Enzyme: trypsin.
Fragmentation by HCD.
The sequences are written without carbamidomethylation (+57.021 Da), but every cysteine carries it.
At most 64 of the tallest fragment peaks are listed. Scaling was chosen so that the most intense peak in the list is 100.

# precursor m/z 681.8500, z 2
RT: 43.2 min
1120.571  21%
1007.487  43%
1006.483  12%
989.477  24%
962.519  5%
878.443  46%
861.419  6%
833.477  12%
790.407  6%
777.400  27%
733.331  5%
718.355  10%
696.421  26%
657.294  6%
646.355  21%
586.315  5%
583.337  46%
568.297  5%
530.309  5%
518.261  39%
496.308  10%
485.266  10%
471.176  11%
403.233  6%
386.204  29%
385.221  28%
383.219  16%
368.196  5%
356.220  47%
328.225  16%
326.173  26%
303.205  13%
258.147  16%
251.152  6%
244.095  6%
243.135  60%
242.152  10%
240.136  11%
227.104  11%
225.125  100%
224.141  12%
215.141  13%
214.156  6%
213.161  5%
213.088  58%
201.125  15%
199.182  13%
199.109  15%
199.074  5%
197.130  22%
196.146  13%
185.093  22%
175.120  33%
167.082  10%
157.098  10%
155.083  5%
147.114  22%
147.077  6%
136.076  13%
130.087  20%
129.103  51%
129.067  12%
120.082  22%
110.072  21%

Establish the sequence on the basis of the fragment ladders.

The precursor ion at m/z 681.8500 carries charge 2+, so its neutral mass is 1361.685 Da.

y ions: C-terminus first, starting mass water plus a proton (19.018):
y1 147.114: +128.096 = K
y3 403.233: +256.119 = perhaps Q + Q
y4 518.261: +115.028 = D
y5 646.355: +128.094 = K
y6 777.400: +131.045 = M
y7 878.443: +101.043 = T
y8 1007.487: +129.044 = E
y9 1120.571: +113.084 = L/I
From the final y ion to the full peptide (MH+): 242.12 = maybe E + L/I, or K + N; order not shown

From a start of one proton (1.007), the b ions read from the N-terminal end:
b2 243.135: +242.128 = maybe E + L/I, or K + N; order not shown
b3 356.220: +113.085 = L/I
b4 485.266: +129.046 = E
b5 586.315: +101.049 = T

Combined: <gap 242.128>LETMKD<gap 256.119>K. These steps give only the mass of each gap. Mass does not tell L from I, so L stands for either.

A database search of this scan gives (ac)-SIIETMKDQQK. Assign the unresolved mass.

(ac)-SI weighs 242.127, for the gap of 242.128.
QQ weighs 256.117, for the gap of 256.119.
Total: 1361.686 Da calculated, 1361.685 Da from the precursor.

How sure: 0.90
Ion assignments:
y1-H2O	129.10
y1-NH3	130.09
y1	147.11
a2	215.14
b2-H2O	225.13
b2	243.14
int(DQ)	244.10
y2-NH3	258.15
a3	328.23
b3	356.22
y3-H2O	385.22
y3-NH3	386.20
y3	403.23
b4	485.27
y4	518.26
b5-H2O	568.30
b5	586.32
y5	646.36
y6	777.40
y7-NH3	861.42
y7	878.44
y8-H2O	989.48
y8	1007.49
y9	1120.57